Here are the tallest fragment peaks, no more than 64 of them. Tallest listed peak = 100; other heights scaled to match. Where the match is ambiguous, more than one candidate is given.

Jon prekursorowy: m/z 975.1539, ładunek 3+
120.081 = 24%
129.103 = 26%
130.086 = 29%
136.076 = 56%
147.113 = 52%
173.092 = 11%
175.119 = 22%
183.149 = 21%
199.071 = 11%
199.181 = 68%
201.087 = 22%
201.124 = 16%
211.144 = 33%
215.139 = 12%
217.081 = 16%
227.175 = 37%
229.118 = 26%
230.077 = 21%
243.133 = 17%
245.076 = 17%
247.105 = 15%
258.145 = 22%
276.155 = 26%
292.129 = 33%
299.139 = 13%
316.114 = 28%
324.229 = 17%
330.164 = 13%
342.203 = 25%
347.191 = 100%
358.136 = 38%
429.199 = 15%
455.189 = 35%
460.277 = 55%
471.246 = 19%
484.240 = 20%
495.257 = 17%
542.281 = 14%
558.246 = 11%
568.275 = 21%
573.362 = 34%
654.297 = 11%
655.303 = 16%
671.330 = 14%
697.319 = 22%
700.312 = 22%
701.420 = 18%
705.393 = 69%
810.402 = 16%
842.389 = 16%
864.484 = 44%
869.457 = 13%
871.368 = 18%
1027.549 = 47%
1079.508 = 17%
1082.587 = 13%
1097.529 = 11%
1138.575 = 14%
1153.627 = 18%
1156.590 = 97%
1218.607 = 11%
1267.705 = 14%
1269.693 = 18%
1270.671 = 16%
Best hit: LIDEAEGGGPGTLDTDLIEYYQLLAEK
Probability correct: 99%
Alternative assignments: none found
Backbone bonds with an ion: 15 of 26; Observed mass: 2922.440 Da
Annotation:
- y3, 347.191
- y9, 1156.590
- a2, 199.181
- immonium Y, 136.076
- y4, 460.277
- y1, 147.113
- y8, 1027.549
- y7, 864.484
- b2, 227.175
- y5, 573.362
- YQ internal, 292.129
- y1-NH3, 130.086
- DEA internal, 316.114
- y1-H2O, 129.103
- ID internal, 229.118
- y2, 276.155
- b3, 342.203
- EA internal, 201.087
- y2-H2O, 258.145
- YYQL internal, 568.275
- PGTLD internal, 484.240
- b4, 471.246
- y6, 701.420
- DE internal, 245.076
- b12-H2O, 1079.508
- IE internal, 243.133
- b9, 842.389
- DT internal, 217.081
- ID-CO internal, 201.124
- IDEA internal, 429.199
- b6, 671.330
- b5, 542.281
- y9-H2O, 1138.575
- y3-NH3, 330.164
- TL internal, 215.139
- y23-NH3²⁺, 1218.607
- DT-H2O internal, 199.071
- EA-CO internal, 173.092

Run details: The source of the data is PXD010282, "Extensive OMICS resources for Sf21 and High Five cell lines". The study's record names Spodoptera frugiperda and Trichoplusia ni. Sample conditions: strain: Sf21; material: cells; extract: tryptic peptides, high pH reversed-phase prefractionated; method: MaxQuant Andromeda peak list, HCD FTMS. Proteolysis was carried out with trypsin. Where isotope peaks gave a fragment's charge, it was converted to its singly charged m/z.